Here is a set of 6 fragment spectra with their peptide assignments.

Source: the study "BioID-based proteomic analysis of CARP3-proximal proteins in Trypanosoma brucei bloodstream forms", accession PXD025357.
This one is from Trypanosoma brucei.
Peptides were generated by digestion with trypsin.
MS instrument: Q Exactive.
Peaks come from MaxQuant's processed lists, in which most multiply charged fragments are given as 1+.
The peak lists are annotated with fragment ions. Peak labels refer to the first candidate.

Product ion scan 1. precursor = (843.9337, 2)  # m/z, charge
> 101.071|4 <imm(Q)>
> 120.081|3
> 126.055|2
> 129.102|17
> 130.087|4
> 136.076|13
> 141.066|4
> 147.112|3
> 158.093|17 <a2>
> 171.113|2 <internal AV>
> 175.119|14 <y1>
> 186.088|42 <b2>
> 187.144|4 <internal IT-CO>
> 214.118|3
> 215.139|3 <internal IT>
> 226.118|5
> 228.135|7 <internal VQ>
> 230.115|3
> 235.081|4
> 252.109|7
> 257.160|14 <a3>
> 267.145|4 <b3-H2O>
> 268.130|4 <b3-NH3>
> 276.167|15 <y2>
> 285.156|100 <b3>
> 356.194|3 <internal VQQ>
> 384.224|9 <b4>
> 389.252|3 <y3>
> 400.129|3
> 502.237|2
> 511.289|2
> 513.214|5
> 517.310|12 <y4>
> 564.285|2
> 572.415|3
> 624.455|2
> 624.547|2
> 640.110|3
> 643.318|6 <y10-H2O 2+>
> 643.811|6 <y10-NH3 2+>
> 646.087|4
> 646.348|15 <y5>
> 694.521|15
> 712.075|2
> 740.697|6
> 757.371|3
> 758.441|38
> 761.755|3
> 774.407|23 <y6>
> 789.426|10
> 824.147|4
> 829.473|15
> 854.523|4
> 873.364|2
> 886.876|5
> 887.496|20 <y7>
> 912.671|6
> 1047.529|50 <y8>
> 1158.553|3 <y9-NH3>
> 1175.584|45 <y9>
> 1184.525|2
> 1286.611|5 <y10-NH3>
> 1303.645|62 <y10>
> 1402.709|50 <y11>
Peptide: NAVVQQC[Carbamidomethyl]IQEQITR (prob. 99%)

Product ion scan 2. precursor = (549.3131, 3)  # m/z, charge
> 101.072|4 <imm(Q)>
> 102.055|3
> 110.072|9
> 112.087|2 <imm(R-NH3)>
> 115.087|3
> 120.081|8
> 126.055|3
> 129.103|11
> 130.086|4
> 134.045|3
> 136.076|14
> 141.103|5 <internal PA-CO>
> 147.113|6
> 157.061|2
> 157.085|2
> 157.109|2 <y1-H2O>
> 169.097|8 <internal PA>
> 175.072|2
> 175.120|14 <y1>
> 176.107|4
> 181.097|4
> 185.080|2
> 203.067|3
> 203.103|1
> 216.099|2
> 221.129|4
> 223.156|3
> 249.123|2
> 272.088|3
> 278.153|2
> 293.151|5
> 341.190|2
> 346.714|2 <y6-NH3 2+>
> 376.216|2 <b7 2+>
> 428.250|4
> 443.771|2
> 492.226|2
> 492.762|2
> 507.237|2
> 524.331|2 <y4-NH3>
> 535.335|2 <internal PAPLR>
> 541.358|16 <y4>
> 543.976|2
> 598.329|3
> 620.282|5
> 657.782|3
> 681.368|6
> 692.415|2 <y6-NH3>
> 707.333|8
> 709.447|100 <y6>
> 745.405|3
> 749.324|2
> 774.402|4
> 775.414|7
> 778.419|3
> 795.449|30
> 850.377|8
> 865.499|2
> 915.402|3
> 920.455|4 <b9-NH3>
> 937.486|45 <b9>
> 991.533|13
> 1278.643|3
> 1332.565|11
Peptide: RPAVQQAADPAPLRR (prob. 90%)

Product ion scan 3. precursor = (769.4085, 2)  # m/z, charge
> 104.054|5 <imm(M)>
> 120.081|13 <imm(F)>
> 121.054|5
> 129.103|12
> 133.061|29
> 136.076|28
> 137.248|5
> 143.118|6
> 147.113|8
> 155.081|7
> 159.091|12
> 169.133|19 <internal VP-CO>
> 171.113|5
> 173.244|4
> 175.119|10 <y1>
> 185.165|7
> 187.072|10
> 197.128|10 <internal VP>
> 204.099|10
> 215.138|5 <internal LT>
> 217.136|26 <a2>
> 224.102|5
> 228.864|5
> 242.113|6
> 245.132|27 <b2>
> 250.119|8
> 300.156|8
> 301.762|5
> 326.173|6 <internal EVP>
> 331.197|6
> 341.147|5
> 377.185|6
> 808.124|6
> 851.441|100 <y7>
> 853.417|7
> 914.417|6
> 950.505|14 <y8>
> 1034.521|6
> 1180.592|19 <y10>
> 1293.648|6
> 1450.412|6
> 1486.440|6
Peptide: LMLTEVPVFAFDR (prob. 90%)

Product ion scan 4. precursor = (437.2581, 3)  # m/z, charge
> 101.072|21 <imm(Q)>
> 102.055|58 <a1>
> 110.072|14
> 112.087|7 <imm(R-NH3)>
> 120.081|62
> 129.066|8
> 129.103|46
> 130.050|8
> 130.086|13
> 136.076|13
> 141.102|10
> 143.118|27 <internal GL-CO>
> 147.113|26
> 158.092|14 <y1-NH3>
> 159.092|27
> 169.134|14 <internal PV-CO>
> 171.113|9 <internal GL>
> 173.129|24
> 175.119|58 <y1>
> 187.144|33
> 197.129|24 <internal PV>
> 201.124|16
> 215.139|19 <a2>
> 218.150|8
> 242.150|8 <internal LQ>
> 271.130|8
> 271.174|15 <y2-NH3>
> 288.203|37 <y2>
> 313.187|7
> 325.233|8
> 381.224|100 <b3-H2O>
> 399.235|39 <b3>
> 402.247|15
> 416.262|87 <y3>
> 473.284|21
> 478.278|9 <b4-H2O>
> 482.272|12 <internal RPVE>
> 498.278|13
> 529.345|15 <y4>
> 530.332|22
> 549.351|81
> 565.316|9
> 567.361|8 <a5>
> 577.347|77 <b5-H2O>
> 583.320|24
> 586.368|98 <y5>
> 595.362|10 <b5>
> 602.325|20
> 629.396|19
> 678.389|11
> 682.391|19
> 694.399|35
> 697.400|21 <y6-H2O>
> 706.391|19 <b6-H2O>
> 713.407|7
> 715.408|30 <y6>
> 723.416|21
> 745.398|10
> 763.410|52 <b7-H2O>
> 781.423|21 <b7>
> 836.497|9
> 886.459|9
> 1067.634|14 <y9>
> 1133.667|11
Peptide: ELRPVEGLQIR (prob. 99%)

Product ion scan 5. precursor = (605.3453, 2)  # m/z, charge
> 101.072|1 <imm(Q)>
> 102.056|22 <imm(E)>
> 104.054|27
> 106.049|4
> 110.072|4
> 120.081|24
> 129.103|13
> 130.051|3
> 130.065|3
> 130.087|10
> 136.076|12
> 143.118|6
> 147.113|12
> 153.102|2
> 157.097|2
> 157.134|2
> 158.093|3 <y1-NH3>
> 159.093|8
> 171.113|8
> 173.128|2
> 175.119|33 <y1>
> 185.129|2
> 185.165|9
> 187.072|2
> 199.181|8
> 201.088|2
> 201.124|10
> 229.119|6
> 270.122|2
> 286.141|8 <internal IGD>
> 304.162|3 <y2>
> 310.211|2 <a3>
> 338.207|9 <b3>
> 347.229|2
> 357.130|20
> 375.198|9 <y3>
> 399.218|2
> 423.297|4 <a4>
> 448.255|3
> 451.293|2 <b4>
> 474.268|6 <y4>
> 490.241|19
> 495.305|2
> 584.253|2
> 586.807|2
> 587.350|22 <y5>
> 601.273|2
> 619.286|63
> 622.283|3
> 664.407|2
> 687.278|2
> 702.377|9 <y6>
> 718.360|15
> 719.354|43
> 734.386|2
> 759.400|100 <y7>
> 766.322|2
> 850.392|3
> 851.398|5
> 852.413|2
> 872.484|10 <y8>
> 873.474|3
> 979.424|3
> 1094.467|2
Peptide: [Gln->pyro-Glu]-QLLIGDLVAER (prob. 99%)

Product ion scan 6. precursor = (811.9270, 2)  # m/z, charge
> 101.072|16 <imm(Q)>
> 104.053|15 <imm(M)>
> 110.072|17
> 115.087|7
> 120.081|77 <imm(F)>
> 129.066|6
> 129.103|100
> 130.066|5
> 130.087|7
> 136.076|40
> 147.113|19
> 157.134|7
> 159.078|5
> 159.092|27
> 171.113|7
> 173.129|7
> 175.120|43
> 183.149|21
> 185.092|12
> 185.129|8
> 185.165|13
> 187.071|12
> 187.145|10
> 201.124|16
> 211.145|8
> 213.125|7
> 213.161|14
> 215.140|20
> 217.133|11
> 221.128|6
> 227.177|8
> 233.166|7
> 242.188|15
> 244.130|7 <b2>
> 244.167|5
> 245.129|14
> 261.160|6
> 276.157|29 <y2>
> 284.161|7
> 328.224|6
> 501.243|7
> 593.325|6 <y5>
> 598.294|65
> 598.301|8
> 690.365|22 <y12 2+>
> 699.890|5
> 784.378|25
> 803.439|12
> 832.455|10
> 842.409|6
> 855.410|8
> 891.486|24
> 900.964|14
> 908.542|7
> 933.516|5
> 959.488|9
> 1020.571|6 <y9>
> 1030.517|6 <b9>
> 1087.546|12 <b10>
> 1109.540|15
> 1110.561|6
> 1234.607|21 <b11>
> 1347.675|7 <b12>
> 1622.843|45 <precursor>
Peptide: KDDLMSQVLGFIKE (prob. 90%)